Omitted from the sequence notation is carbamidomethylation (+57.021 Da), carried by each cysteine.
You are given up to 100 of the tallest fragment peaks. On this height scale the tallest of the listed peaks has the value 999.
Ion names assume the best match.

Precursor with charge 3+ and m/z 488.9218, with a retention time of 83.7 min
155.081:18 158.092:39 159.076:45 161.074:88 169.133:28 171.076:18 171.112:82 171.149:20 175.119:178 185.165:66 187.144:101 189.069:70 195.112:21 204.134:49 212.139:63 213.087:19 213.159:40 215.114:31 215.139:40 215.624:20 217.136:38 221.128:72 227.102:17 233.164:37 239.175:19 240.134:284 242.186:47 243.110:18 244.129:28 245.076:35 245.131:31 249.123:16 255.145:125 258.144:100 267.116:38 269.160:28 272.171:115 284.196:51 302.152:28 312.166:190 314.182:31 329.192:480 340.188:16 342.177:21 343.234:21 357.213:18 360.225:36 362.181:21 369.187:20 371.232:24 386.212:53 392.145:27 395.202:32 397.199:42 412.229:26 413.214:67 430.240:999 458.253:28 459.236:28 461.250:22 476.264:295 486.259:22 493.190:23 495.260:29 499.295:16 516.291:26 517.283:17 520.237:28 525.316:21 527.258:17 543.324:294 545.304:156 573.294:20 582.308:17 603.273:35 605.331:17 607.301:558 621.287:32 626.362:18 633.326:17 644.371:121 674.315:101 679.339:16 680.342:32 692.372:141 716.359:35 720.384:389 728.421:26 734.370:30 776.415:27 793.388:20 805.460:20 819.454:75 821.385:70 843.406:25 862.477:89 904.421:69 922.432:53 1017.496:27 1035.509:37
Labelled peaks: 175.119 -> y(1) +R | 272.171 -> y(2) +P | 329.192 -> y(3) +G | 543.324 -> y(5) +IT | 644.371 -> y(6) +T | 582.308 -> y(10)^2+ | 189.069 -> b(2) +GM | 302.152 -> b(3) +L | 215.624 -> b(4)^2+ +K | 674.315 -> b(6) +DE | 821.385 -> b(7) +F | 922.432 -> b(8) +T | 1035.509 -> b(9) +I | 158.092 -> y(1)-NH3 | 255.145 -> y(2)-NH3 | 312.166 -> y(3)-NH3 | 412.229 -> y(4)-H2O | 525.316 -> y(5)-H2O | 626.362 -> y(6)-H2O | 573.294 -> y(10)-H2O^2+ | 527.258 -> b(5)-H2O | 904.421 -> b(8)-H2O | 1017.496 -> b(9)-H2O | 161.074 -> a(2) | 793.388 -> a(7) | 155.081 -> int. GP | 159.076 -> int. TG | 187.144 -> int. TI-CO | 215.139 -> int. TI | 217.136 -> int. ML-CO | 221.128 -> int. FT-CO | 242.186 -> int. LK | 244.129 -> int. KD | 245.076 -> int. DE | 245.131 -> int. ML | 249.123 -> int. FT | 357.213 -> int. LKD | 392.145 -> int. DEF | 486.259 -> int. LKDE | 493.190 -> int. DEFT | 520.237 -> int. KDEF
ID: GMLKDEFTITGPR
Confidence: almost certain
Molecular formula: C64H105N17O20S; Share of listed intensity explained: 38%; Bond coverage: 10 of 12; Protein match: Peptidase, M20/M25/M40 family (SPO2597, Q5LQ96); Position in protein: 203-215; Protein's organism: Ruegeria pomeroyi; Measured neutral mass: 1463.744 Da

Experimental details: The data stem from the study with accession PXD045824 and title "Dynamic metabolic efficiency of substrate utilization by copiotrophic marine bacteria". The study covers Alteromonas macleodii and Ruegeria pomeroyi DSS-3. Recorded for this sample: strain: DSS-3; material: cells; medium: acetate. The digesting enzyme was trypsin. The data come from Orbitrap Fusion.